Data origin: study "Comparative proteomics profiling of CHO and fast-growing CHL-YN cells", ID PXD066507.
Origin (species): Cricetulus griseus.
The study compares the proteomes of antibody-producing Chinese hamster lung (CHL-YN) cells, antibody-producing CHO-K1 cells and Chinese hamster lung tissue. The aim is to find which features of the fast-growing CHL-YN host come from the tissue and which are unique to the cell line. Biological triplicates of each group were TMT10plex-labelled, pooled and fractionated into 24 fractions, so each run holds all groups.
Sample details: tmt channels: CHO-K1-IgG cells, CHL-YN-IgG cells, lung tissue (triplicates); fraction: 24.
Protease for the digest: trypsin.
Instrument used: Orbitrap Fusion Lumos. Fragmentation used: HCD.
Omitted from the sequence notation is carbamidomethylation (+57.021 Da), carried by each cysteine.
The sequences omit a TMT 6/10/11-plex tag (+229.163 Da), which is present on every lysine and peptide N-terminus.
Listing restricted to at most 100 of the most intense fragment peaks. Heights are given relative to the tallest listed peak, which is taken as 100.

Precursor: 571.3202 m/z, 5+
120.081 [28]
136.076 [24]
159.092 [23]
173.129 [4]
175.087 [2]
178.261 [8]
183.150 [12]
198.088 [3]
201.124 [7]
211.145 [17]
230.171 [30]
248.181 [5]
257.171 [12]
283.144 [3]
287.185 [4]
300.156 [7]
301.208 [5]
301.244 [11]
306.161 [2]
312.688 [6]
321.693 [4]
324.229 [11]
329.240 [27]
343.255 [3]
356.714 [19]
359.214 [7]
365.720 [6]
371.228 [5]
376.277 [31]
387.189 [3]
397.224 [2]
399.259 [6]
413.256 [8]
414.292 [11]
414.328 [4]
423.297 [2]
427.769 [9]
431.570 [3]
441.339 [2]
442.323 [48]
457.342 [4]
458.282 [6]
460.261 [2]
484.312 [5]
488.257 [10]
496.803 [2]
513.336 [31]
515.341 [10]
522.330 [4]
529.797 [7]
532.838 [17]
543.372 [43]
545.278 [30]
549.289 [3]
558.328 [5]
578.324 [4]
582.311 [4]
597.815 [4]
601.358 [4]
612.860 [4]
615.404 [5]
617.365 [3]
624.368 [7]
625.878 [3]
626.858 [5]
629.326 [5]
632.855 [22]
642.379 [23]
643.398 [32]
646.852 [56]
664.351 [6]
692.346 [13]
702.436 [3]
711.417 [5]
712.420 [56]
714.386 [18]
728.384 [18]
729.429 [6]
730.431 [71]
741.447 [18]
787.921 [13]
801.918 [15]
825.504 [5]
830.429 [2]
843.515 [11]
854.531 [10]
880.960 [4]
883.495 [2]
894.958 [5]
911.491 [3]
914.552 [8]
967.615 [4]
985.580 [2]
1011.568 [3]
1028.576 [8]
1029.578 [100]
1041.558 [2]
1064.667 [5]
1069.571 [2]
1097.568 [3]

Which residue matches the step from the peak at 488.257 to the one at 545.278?
A difference of 57.021 is observed; it matches glycine (G), residue mass 57.021.

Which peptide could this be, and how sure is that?
EEGFPIRPHYFWPLLVEHK
P(correct): 0.99

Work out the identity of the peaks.
immonium F = 120.081, immonium Y = 136.076, immonium W = 159.092, intact tag = 230.171, y2^2+ = 257.171, y3-18^2+ = 312.688, y3^2+ = 321.693, internal-PLL = 324.229, b1 = 359.214, y4^2+ = 371.228, y1 = 376.277, internal-WPL = 397.224, internal-PLLV = 423.297, y5^2+ = 427.769, b9^3+ = 431.570, a2 = 460.261, y6^2+ = 484.312, b2 = 488.257, y2 = 513.336, b7^2+ = 529.797, y7^2+ = 532.838, b3 = 545.278, b8^2+ = 578.324, internal-PIRPH = 601.358, y8-17^2+ = 617.365, y3-18 = 624.368, y8^2+ = 625.878, b13^3+ = 629.326, y3 = 642.379, b9^2+ = 646.852, a4 = 664.351, b4 = 692.346, b10^2+ = 728.384, y4 = 741.447, b11^2+ = 801.918, y5 = 854.531, b12^2+ = 894.958, y6 = 967.615, b7-17 = 1041.558, y7 = 1064.667